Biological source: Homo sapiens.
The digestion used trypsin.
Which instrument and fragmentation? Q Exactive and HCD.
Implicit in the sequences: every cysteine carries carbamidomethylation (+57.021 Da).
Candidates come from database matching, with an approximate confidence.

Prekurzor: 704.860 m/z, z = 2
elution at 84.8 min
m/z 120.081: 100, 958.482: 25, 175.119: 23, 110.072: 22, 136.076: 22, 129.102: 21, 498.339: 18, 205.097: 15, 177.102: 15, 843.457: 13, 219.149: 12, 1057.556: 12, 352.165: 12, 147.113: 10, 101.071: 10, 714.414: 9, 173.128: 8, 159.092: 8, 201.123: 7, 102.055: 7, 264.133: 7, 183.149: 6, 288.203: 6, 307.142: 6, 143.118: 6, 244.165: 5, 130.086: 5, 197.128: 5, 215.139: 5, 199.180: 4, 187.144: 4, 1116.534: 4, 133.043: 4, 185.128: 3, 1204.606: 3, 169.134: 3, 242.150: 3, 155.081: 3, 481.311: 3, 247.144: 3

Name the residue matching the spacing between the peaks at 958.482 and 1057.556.
The gap equals 99.074 and corresponds to valine (V), which has a residue mass of 99.068.

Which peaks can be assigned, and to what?
175.119 y1+, 288.203 y2+, 498.339 y4+, 714.414 y6+, 843.457 y7+, 958.482 y8+, 1057.556 y9+, 205.097 b2+, 352.165 b3+, 481.311 y4-NH3+, 177.102 a2+, 219.149 int(FV-CO), 247.144 int(FV), 102.055 E immonium, 120.081 F immonium

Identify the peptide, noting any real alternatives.
GFFVDESEPLLR [0.99]

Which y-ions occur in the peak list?
y1, y2, y4, y6, y7, y8 and y9.

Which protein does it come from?
Tumor necrosis factor receptor superfamily member 21 (TNFRSF21, O75509), residues 548 to 559.